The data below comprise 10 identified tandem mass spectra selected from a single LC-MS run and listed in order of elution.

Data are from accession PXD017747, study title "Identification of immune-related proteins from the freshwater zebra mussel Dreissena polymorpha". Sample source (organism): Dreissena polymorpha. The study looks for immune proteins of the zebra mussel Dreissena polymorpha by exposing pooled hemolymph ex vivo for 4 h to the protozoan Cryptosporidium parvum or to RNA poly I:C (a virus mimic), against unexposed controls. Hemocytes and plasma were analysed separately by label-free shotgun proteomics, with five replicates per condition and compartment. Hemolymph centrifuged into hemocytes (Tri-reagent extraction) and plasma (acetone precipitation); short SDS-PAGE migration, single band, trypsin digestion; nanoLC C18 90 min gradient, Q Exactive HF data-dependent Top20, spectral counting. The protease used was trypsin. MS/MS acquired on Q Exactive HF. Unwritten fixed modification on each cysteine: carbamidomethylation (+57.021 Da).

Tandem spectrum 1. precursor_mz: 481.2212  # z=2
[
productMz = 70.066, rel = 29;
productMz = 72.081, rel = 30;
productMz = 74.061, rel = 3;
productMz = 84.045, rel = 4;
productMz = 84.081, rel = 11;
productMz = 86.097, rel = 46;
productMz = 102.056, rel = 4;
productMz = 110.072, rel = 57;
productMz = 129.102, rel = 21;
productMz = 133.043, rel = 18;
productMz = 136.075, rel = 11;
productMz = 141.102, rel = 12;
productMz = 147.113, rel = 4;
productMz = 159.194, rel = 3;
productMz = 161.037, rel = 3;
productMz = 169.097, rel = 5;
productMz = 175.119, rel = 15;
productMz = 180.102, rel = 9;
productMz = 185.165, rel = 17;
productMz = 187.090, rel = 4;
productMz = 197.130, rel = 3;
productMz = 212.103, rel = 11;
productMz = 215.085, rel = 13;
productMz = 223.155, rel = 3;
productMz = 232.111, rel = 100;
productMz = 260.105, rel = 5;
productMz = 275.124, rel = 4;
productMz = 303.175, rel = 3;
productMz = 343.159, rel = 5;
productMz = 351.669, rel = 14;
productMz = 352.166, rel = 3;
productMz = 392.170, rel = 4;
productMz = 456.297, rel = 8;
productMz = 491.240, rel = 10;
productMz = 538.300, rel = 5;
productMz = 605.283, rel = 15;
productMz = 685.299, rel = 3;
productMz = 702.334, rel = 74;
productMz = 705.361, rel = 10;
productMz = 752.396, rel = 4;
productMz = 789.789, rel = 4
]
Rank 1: CVPNVGCR
Confidence: 0.99
Chemical formula: C37H64N14O12S2 | Calculated monoisotopic mass: 960.4270 Da | Intensity explained: 55% | Bonds covered: 5 of 7 | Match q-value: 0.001
Assignments: 70.066 is imm. P, 72.081 is imm. V, 133.043 is a1, 175.119 is y1, 197.130 is internal VP, 212.103 is internal PN, 232.111 is a2, 260.105 is b2, 343.159 is y6-NH3++, 351.669 is y6++, 392.170 is y3, 491.240 is y4, 605.283 is y5, 685.299 is y6-NH3, 702.334 is y6

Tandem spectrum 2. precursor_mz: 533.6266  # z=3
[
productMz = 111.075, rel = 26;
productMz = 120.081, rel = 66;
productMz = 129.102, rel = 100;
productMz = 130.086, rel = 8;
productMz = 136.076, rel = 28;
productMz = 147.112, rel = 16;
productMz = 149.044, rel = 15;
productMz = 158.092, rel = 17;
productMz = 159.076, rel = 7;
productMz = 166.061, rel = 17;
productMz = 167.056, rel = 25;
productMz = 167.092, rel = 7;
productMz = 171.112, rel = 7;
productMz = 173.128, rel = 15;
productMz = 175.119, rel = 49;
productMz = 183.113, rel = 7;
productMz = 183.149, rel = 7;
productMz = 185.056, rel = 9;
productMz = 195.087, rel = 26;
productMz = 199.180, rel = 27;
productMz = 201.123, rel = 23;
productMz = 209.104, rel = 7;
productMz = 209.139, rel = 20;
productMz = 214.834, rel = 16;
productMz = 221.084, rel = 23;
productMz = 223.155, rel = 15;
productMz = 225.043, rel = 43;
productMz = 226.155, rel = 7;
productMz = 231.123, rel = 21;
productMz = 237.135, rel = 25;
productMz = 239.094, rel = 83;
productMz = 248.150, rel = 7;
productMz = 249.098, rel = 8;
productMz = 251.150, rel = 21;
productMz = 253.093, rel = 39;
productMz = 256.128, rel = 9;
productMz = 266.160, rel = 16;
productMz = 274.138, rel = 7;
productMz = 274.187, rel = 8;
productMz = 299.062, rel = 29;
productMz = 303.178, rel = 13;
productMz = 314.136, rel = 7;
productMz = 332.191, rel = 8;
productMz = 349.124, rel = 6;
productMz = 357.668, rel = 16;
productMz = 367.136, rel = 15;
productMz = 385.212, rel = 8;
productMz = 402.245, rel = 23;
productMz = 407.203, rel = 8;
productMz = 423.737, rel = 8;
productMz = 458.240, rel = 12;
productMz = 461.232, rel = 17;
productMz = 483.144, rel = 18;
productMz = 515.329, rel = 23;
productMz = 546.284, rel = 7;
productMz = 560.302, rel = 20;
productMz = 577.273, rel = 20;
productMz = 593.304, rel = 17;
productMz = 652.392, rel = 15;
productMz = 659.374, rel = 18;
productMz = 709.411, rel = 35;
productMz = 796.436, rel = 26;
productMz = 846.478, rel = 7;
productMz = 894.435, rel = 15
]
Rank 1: IIHDNPIHVVEGQK
Confidence: 0.90
Chemical formula: C71H115N21O21 | Calculated monoisotopic mass: 1597.8576 Da | Intensity explained: 22% | Bonds covered: 7 of 13 | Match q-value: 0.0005
Assignments: 129.102 is y1-H2O, 130.086 is y1-NH3, 147.112 is y1, 199.180 is a2, 231.123 is y4++, 332.191 is y3, 461.232 is y4, 560.302 is y5, 593.304 is b5, 659.374 is y6, 796.436 is y7

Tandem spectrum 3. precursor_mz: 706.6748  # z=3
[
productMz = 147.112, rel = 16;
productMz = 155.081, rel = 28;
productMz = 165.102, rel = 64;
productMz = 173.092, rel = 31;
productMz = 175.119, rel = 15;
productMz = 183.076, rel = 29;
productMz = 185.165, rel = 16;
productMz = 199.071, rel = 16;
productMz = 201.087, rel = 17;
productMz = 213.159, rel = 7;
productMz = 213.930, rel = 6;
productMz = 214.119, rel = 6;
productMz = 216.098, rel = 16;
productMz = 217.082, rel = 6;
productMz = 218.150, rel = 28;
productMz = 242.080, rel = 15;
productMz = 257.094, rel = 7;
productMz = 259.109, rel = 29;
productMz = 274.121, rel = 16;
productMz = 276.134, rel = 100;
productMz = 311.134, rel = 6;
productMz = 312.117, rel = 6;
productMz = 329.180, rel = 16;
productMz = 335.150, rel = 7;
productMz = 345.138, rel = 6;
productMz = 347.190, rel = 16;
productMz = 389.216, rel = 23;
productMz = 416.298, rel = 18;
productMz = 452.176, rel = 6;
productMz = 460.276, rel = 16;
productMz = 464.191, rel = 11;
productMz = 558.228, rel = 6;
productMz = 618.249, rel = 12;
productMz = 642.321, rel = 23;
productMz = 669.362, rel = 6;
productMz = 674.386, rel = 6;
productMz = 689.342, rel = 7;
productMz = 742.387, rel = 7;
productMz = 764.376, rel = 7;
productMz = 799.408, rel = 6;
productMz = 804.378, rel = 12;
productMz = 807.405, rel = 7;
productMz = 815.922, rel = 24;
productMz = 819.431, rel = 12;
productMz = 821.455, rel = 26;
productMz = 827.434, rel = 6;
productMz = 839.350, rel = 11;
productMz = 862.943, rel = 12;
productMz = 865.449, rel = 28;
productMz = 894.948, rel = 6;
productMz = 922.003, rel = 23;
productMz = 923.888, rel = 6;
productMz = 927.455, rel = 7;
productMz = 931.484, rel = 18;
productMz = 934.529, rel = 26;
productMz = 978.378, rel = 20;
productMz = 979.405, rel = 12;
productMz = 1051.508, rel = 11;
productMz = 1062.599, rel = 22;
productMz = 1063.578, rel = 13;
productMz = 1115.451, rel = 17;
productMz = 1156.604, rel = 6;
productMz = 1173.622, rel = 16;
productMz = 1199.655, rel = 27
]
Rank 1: EAESAM[Oxidation]FHHQLFEELRK
Confidence: 0.99
Chemical formula: C93H140N26O29S | Calculated monoisotopic mass: 2117.0000 Da | Intensity explained: 28% | Bonds covered: 11 of 16 | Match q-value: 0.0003
Assignments: 147.112 is y1, 173.092 is a2, 183.076 is b2-H2O, 201.087 is b2, 312.117 is b3-H2O, 329.180 is y5-NH3++, 416.298 is y3, 674.386 is y5, 742.387 is y11++, 807.405 is y12-NH3++, 815.922 is y12++, 821.455 is y6, 862.943 is y14-CH4SO++, 894.948 is y14++, 934.529 is y7, 1062.599 is y8, 1199.655 is y9
Apparently also in the isolation window: FQLVNTEINKNKNDIEAK (3+), giving 218.150 is y2, 276.134 is b2, 389.216 is b3, 460.276 is y4, 931.484 is y8, 1173.622 is y10

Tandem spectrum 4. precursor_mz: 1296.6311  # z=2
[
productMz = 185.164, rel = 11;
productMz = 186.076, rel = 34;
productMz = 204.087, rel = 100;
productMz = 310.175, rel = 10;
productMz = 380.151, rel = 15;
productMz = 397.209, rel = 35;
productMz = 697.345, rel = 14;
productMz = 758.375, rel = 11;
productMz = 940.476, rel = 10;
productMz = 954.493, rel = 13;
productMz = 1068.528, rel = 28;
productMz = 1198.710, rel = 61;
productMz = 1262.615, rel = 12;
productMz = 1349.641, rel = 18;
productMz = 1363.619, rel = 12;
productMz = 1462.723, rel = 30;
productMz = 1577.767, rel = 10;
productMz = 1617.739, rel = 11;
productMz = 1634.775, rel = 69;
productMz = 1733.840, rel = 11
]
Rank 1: VITADSGNTVGDLSGHNGTVNSVSYK
Confidence: 0.90
Chemical formula: C108H174N32O42 | Calculated monoisotopic mass: 2591.2463 Da | Intensity explained: 57% | Bonds covered: 12 of 25 | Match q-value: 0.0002
Assignments: 185.164 is a2, 310.175 is y2, 397.209 is y3, 697.345 is y6, 758.375 is b8, 940.476 is b10-H2O, 954.493 is y9, 1068.528 is y10, 1262.615 is y12, 1349.641 is y13, 1462.723 is y14, 1577.767 is y15, 1617.739 is y16-NH3, 1634.775 is y16, 1733.840 is y17

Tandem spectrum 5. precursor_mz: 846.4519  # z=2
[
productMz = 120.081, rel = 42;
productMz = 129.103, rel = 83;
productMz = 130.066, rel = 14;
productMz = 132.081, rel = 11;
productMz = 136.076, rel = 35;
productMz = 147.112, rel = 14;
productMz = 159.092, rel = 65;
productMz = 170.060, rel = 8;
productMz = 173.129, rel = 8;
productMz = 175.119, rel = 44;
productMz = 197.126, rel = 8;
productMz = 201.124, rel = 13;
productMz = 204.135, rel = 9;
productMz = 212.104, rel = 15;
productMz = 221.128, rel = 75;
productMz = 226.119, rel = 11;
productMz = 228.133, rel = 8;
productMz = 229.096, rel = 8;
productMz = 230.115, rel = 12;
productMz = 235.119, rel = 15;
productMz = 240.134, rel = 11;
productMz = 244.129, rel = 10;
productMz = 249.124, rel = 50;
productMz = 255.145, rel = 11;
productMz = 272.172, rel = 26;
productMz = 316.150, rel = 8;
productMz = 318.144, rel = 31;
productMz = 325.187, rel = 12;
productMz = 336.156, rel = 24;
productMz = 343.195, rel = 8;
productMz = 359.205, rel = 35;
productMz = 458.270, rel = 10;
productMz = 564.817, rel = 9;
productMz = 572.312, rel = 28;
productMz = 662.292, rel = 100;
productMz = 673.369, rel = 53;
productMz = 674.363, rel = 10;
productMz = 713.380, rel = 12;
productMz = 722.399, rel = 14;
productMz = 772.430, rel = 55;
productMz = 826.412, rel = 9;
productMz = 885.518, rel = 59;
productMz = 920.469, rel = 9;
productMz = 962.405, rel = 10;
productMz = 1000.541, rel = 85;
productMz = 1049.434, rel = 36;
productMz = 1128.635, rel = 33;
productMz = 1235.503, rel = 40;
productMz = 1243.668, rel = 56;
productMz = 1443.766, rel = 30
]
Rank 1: TFSLDKDLVTNVSPR
Confidence: 0.99
Chemical formula: C74H122N20O25 | Calculated monoisotopic mass: 1690.8890 Da | Intensity explained: 61% | Bonds covered: 13 of 14 | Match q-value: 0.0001
Assignments: 120.081 is imm. F, 173.129 is internal SL-CO, 175.119 is y1, 201.124 is internal SL, 221.128 is a2, 244.129 is internal DK, 249.124 is b2, 255.145 is y2-NH3, 272.172 is y2, 316.150 is internal SLD, 318.144 is b3-H2O, 336.156 is b3, 359.205 is y3, 458.270 is y4, 564.817 is y10++, 572.312 is y5, 673.369 is y6, 674.363 is b6-H2O, 713.380 is y13-H2O++, 722.399 is y13++, 772.430 is y7, 885.518 is y8, 920.469 is b8, 1000.541 is y9, 1128.635 is y10, 1243.668 is y11, 1443.766 is y13
Apparently also in the isolation window: QTLLWSNADPTCER (2+), giving 230.115 is b2, 343.195 is b3, 662.292 is y5, 962.405 is y8, 1049.434 is y9, 1235.503 is y10

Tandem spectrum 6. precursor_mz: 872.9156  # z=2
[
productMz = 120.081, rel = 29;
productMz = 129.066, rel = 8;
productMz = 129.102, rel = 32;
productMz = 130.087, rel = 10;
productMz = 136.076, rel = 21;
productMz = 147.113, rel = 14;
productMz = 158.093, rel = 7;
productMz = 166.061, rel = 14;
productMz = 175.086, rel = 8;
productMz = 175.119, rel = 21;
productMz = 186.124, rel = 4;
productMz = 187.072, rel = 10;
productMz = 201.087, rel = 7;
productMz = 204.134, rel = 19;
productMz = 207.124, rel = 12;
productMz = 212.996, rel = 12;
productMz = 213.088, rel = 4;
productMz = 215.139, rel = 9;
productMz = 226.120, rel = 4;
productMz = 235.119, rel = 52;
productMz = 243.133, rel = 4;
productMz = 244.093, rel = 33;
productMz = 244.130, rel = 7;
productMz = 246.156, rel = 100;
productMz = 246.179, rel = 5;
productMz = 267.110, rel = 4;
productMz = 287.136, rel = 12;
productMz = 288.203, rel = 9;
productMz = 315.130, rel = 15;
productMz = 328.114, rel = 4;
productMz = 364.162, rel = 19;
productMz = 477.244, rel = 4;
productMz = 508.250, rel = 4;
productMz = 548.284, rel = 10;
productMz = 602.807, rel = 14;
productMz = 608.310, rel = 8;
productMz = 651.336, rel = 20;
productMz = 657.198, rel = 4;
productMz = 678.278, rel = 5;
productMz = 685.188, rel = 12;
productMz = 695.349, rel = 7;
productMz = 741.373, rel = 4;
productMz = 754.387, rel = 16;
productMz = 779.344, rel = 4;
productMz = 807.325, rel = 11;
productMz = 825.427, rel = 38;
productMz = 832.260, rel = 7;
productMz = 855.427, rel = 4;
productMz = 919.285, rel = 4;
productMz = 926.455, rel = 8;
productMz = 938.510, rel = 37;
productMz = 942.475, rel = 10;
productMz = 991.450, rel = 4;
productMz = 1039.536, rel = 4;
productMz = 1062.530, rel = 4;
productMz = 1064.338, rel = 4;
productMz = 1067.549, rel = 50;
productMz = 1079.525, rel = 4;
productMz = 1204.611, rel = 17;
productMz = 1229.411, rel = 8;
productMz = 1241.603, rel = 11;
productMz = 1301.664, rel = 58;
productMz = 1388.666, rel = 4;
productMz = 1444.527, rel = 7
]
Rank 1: GADAEPHEIAFVFDAR
Confidence: 0.99
Chemical formula: C78H113N21O25 | Calculated monoisotopic mass: 1743.8216 Da | Intensity explained: 70% | Bonds covered: 12 of 15 | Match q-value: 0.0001
Assignments: 120.081 is imm. F, 129.066 is b2, 158.093 is y1-NH3, 175.119 is y1, 187.072 is internal AD, 201.087 is internal AE, 207.124 is internal PH-CO, 215.139 is internal EI-CO, 235.119 is internal PH, 243.133 is internal EI, 244.093 is b3, 246.156 is y2, 267.110 is internal HE, 287.136 is a4, 315.130 is b4, 364.162 is internal EPH, 477.244 is internal PHEI, 508.250 is y4, 548.284 is internal PHEIA, 602.807 is y10++, 651.336 is y11++, 678.278 is b7, 695.349 is internal PHEIAF, 754.387 is y6, 807.325 is b8, 825.427 is y7, 938.510 is y8, 991.450 is b10, 1067.549 is y9, 1204.611 is y10, 1301.664 is y11

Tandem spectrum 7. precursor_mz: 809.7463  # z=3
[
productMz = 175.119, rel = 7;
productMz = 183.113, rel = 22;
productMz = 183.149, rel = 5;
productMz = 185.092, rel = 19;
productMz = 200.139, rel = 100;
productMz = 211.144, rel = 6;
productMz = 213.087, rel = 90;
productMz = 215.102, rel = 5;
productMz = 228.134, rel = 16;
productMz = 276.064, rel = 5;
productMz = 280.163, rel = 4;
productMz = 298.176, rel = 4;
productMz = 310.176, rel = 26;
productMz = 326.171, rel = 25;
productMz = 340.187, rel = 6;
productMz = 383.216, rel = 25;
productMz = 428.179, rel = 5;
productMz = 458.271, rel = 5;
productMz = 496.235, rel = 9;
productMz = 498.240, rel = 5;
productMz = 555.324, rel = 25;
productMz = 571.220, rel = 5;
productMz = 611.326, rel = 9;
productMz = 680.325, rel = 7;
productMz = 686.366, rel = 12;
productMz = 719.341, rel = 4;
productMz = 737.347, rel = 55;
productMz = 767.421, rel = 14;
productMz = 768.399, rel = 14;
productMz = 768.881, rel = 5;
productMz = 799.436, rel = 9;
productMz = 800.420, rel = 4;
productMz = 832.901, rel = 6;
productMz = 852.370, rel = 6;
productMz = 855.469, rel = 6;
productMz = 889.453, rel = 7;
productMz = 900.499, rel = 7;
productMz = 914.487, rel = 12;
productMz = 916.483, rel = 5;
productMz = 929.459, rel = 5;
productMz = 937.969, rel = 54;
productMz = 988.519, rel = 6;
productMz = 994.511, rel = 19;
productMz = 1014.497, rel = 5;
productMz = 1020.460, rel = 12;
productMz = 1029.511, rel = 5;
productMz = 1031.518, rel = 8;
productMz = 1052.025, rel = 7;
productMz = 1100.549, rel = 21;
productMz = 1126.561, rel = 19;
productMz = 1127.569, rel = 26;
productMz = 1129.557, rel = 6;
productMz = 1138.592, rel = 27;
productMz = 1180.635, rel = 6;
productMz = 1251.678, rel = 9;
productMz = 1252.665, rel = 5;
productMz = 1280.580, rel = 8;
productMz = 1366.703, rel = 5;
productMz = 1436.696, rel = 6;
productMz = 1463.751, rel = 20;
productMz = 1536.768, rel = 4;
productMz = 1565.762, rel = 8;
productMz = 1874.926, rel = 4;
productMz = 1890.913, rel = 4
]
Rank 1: NLPDLPLEVRPYPADGPSGEYK
Confidence: 0.99
Chemical formula: C110H167N27O35 | Calculated monoisotopic mass: 2426.2118 Da | Intensity explained: 57% | Bonds covered: 12 of 21 | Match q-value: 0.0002
Assignments: 183.149 is internal LP-CO, 185.092 is internal PS, 200.139 is a2, 211.144 is internal LP, 213.087 is internal PD, 228.134 is b2, 310.176 is y2, 326.171 is internal LPD, 340.187 is internal PLE, 496.235 is y4, 680.325 is y6, 719.341 is y7-H2O, 737.347 is y7, 832.901 is y15++, 852.370 is y8, 929.459 is y17-NH3++, 937.969 is y17++, 994.511 is y18++, 1020.460 is y10, 1052.025 is y19++, 1100.549 is y20++, 1280.580 is y12, 1874.926 is y17

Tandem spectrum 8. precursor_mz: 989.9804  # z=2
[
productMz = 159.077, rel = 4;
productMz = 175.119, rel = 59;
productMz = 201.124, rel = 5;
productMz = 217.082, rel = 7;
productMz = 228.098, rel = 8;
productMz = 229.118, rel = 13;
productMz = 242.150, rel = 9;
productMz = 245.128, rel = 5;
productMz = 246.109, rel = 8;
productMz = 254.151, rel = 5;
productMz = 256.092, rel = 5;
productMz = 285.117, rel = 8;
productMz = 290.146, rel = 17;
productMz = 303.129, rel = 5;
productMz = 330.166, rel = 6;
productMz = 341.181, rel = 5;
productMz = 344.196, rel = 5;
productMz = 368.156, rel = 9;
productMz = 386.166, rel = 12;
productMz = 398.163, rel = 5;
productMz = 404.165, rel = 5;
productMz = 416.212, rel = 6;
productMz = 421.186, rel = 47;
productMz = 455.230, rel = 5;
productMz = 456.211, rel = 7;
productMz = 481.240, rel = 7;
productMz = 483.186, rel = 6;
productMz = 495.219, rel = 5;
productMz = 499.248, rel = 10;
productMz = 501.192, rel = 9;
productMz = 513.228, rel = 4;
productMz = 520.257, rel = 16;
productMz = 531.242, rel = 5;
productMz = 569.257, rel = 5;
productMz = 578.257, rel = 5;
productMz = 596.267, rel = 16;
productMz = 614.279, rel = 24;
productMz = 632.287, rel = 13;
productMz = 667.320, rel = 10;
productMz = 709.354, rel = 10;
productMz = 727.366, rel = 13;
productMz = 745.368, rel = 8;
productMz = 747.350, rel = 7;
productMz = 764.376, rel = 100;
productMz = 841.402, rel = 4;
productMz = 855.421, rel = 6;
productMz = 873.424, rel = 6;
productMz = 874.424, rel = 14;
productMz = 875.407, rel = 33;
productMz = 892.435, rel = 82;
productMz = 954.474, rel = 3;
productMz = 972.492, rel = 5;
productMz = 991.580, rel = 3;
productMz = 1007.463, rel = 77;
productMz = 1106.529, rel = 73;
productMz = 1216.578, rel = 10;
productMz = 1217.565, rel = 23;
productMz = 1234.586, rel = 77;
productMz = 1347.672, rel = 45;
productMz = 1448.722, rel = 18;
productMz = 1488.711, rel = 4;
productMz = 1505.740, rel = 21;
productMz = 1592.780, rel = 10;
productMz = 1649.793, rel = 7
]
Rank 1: LDTGSGTLQVDQPFVMDR
Confidence: 0.99
Chemical formula: C84H135N23O30S | Calculated monoisotopic mass: 1977.9466 Da | Intensity explained: 86% | Bonds covered: 16 of 17 | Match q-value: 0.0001
Assignments: 159.077 is internal TG, 175.119 is y1, 201.124 is a2, 217.082 is internal DT, 228.098 is internal TGS-H2O, 229.118 is b2, 242.150 is internal LQ, 245.128 is internal PF, 246.109 is internal TGS, 290.146 is y2, 303.129 is internal TGSG, 330.166 is b3, 344.196 is internal PFV, 421.186 is y3, 456.211 is b5-H2O, 513.228 is b6-H2O, 520.257 is y4, 531.242 is b6, 614.279 is b7-H2O, 632.287 is b7, 667.320 is y5, 727.366 is b8-H2O, 745.368 is b8, 747.350 is y6-NH3, 764.376 is y6, 855.421 is b9-H2O, 873.424 is b9, 874.424 is y7-H2O, 875.407 is y7-NH3, 892.435 is y7, 972.492 is b10, 1007.463 is y8, 1106.529 is y9, 1216.578 is y10-H2O, 1217.565 is y10-NH3, 1234.586 is y10, 1347.672 is y11, 1448.722 is y12, 1488.711 is y13-NH3, 1505.740 is y13, 1592.780 is y14, 1649.793 is y15

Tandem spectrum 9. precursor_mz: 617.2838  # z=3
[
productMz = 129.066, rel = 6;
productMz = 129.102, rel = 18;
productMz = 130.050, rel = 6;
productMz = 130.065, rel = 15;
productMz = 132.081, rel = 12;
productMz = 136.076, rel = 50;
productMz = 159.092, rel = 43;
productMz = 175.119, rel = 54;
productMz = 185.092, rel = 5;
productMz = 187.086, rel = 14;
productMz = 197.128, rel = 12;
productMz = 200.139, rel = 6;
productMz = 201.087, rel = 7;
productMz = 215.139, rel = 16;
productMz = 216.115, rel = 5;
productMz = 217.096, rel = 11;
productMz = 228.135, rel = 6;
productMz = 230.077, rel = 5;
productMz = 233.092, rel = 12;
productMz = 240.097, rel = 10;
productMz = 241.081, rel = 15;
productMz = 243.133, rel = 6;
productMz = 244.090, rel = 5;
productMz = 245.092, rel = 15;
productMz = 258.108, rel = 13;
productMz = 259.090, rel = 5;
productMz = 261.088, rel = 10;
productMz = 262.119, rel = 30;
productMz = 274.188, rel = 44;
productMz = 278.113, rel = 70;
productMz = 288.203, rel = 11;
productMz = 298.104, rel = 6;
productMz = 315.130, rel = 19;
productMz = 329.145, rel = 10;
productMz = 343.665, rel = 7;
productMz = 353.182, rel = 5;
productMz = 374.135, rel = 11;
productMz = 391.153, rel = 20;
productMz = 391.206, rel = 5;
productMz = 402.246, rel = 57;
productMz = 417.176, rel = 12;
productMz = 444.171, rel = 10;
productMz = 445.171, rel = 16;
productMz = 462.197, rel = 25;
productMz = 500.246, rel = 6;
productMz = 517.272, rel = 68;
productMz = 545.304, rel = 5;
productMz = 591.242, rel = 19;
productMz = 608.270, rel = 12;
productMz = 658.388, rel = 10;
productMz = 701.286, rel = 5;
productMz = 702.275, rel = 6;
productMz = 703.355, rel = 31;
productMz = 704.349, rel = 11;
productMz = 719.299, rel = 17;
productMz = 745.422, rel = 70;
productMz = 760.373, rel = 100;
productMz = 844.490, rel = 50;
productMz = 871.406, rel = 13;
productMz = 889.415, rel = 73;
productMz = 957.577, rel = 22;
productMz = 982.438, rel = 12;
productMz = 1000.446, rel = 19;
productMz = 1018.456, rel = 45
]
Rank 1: FNEAEQIEEGWDNIR
Confidence: 0.99
Chemical formula: C80H116N22O29 | Calculated monoisotopic mass: 1848.8279 Da | Intensity explained: 59% | Bonds covered: 12 of 14 | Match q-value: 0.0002
Assignments: 159.092 is imm. W, 175.119 is y1, 200.139 is internal NI-CO, 201.087 is internal EA, 215.139 is internal IE-CO, 228.135 is internal NI, 230.077 is internal DN, 240.097 is internal EQ-H2O, 243.133 is internal IE, 244.090 is internal NE, 245.092 is b2-NH3, 258.108 is internal EQ, 262.119 is b2, 288.203 is y2, 315.130 is internal NEA, 329.145 is internal AEQ, 343.665 is y5-NH3++, 374.135 is b3-NH3, 402.246 is y3, 444.171 is internal NEAE, 445.171 is b4-NH3, 462.197 is b4, 500.246 is y4-NH3, 517.272 is y4, 591.242 is b5, 701.286 is b6-H2O, 702.275 is b6-NH3, 703.355 is y5, 719.299 is b6, 760.373 is y6, 871.406 is y7-H2O, 889.415 is y7, 1000.446 is y8-H2O, 1018.456 is y8

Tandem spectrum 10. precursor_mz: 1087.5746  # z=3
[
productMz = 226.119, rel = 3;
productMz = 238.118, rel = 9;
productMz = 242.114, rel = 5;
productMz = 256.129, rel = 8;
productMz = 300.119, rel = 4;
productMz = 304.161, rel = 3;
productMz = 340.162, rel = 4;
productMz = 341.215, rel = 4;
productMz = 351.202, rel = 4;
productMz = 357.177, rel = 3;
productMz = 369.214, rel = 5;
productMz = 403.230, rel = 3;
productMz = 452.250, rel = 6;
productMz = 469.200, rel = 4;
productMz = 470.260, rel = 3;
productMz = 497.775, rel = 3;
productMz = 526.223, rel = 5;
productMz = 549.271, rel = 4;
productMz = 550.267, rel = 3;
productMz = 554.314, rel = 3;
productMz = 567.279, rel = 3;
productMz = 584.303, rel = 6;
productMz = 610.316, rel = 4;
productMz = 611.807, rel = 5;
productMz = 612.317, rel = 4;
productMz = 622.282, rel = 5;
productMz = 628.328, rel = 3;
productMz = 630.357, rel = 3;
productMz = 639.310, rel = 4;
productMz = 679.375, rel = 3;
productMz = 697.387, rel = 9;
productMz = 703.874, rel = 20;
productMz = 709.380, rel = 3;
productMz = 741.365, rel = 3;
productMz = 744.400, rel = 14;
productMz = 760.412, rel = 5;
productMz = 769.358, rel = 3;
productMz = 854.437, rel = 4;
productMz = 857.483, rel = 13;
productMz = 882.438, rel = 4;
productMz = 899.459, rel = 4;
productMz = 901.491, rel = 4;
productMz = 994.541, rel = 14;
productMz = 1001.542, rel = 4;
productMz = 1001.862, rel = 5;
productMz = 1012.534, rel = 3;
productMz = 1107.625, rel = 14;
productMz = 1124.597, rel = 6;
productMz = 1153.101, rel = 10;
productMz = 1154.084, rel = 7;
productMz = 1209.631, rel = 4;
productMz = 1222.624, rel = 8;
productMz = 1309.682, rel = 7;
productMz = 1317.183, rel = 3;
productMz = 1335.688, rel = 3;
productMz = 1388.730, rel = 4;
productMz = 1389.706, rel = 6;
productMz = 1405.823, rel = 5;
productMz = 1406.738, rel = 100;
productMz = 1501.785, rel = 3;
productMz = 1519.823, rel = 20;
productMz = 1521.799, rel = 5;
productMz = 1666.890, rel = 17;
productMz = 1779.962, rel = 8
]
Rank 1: TSAPGTITNLGPQNELFLPSDLHINNLVER
Confidence: 0.90
Chemical formula: C143H230N40O47 | Calculated monoisotopic mass: 3259.6837 Da | Intensity explained: 73% | Bonds covered: 17 of 29 | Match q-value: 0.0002
Assignments: 226.119 is internal PQ, 238.118 is internal SAP-H2O, 242.114 is b3-H2O, 256.129 is internal SAP, 300.119 is internal PSD, 304.161 is y2, 340.162 is internal PQN, 357.177 is b4, 369.214 is internal PGTI, 403.230 is y3, 469.200 is internal PQNE, 470.260 is internal PGTIT, 497.775 is y8++, 554.314 is y9++, 584.303 is internal PGTITN, 610.316 is b7-H2O, 628.328 is b7, 630.357 is y5, 703.874 is y12++, 744.400 is y6, 760.412 is y13++, 857.483 is y7, 994.541 is y8, 1107.625 is y9, 1124.597 is y19++, 1153.101 is y20++, 1209.631 is y21++, 1309.682 is y11, 1317.183 is y23++, 1388.730 is y12-H2O, 1389.706 is y12-NH3, 1406.738 is y12, 1519.823 is y13, 1666.890 is y14, 1779.962 is y15